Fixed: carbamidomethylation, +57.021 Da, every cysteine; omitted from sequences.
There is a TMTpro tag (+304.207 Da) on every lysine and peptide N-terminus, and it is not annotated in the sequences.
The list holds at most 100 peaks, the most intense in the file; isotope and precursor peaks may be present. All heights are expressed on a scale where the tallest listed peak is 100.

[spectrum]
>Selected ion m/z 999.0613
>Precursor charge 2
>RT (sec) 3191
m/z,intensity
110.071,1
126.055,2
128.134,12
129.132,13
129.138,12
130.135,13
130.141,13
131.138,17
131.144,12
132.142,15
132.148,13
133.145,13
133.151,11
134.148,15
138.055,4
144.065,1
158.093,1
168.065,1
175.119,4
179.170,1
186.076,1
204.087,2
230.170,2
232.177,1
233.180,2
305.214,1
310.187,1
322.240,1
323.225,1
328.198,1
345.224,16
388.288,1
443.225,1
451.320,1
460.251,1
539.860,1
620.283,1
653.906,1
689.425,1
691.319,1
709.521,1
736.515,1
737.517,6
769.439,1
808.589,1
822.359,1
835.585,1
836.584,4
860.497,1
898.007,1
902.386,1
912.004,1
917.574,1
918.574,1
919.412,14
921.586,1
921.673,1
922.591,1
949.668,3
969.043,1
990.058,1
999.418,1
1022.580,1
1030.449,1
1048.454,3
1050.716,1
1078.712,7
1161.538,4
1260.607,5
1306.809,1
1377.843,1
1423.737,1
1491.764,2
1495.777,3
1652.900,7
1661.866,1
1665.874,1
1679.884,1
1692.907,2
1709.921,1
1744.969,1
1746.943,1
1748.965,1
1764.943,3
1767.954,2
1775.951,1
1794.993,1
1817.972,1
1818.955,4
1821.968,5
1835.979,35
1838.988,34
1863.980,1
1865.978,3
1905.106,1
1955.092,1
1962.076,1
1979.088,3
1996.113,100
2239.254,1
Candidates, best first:
- KVIEPMACDGLR, probability 99%
Modifications: only the fixed ones; Calculated monoisotopic mass: 1996.1095 Da; Error: -0.7 ppm; Intensity explained: 52%; Backbone bonds with an ion: 11 of 11; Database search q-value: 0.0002; Protein match: Plasma membrane calcium-transporting ATPase 2 (Atp2b2, P11506); Location: 659-670; Taxon: Rattus norvegicus; Precursor neutral mass: 1996.108 Da; Order not shown by the fragments: none
Assignments:
128.13	tag reporter
129.13	tag reporter
129.14	tag reporter
130.14	tag reporter
130.14	tag reporter
131.14	tag reporter
131.14	tag reporter
132.14	tag reporter
132.15	tag reporter
133.15	tag reporter
133.15	tag reporter
134.15	tag reporter
158.09	y1-NH3
175.12	y1
305.21	cleaved tag
328.20	y3-NH3
345.22	y3
443.23	y4-NH3
460.25	y4
620.28	y5
653.91	b6^2
689.43	b7^2
691.32	y6
709.52	a1
737.52	b1
769.44	b8^2
808.59	a2
822.36	y7
836.58	b2
902.39	y8-NH3
912.00	b11^2
919.41	y8
921.67	a3
949.67	b3
990.06	p-H2O^2
1030.45	y9-H2O
1048.45	y9
1050.72	a4
1078.71	b4
1161.54	y10
1260.61	y11
1306.81	b6
1377.84	b7
1652.90	b9
1692.91	b10-NH3
1709.92	b10

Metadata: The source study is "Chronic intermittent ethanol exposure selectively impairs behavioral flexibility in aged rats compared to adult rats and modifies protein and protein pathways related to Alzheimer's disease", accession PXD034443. The sample under study is from Rattus norvegicus. Sample conditions: material: hippocampus; time: aged (70 weeks old at start); tmt mix: ethanol gavage and water gavage rats; fraction: 8. The protein sample was treated with trypsin for digestion. Instrument of acquisition: Q Exactive HF.